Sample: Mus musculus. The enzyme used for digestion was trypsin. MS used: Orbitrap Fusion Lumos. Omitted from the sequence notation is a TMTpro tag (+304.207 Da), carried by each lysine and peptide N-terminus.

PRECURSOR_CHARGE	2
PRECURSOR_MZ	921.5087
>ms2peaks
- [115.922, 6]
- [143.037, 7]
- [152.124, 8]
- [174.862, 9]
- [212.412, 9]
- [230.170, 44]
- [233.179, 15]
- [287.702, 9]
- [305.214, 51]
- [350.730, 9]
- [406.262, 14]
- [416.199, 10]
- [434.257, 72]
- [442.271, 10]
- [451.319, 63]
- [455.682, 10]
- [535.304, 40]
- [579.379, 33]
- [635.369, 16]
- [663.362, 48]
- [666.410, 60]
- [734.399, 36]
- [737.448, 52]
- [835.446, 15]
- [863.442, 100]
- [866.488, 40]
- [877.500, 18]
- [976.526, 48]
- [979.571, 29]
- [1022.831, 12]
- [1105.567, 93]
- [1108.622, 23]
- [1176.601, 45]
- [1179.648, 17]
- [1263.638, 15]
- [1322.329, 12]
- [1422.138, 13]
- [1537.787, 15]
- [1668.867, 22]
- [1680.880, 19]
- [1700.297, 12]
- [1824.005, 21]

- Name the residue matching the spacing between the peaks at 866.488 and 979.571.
  Here the gap is 113.083, a match for leucine or isoleucine (L/I) with its residue mass of 113.084.

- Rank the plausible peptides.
  ETQAELEASQK [0.99]

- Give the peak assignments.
  y1+: 451.319
y2+: 579.379
y3+: 666.410
y4+: 737.448
y5+: 866.488
y6+: 979.571
y7+: 1108.622
y8+: 1179.648
b1+: 434.257
b2+: 535.304
b3+: 663.362
b4+: 734.399
b5+: 863.442
b6+: 976.526
b7+: 1105.567
b8+: 1176.601
b9+: 1263.638
a1+: 406.262
a3+: 635.369
a5+: 835.446
whole tag: 305.214

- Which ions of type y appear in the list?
  y1, y2, y3, y4, y5, y6, y7 and y8.

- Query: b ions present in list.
  b1, b2, b3, b4, b5, b6, b7, b8 and b9.

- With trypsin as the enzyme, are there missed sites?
  No missed sites.